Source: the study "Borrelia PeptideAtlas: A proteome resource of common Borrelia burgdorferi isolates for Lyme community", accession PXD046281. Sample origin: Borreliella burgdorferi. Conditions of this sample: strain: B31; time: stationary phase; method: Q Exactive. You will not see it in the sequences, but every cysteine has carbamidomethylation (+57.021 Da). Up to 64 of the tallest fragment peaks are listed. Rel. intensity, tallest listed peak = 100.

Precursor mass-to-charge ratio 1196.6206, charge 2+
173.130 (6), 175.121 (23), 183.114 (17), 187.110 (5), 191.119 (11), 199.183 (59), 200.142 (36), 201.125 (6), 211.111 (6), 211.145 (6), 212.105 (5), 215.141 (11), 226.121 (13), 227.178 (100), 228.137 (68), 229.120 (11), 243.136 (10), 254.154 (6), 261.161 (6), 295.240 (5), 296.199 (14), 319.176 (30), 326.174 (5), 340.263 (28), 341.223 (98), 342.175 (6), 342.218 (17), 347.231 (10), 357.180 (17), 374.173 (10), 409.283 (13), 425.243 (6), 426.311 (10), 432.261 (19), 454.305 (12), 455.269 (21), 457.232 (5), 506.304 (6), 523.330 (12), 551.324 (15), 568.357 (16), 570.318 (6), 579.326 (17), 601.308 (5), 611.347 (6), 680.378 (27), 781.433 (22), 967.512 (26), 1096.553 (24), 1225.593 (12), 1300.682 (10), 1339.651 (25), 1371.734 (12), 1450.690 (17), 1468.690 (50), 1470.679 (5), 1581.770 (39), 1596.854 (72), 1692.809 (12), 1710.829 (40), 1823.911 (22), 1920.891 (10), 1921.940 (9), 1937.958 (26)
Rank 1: ILNINLEIENEEWTTFLGSR at M+1
Estimated confidence: fairly confident, 90%
PTMs: none; Molecular formula: C107H167N27O35; Backbone bonds with an ion: 17 of 19; Residues the ladder does not order: G18-S19
Explained peaks: 227.178 is b2, 341.223 is b3, 228.137 is int. LN, 199.183 is a2, 1468.690 is y12, 1710.829 is y14, 1581.770 is y13, 200.142 is int. LN-CO, 319.176 is y3, 680.378 is y6, 1937.958 is y16, 967.512 is y8, 1339.651 is y11, 1096.553 is y9, 175.121 is y1, 1823.911 is y15, 781.433 is y7, 455.269 is int. LNIN, 432.261 is y4, 1450.690 is y12-H2O, 357.180 is int. NLE, 579.326 is y5, 568.357 is b5, 551.324 is b5-NH3, 454.305 is b4, 1225.593 is y10, 1692.809 is y14-H2O, 215.141 is int. LE-CO, 243.136 is int. LE, 426.311 is a4, 1920.891 is y16-NH3, 261.161 is int. FL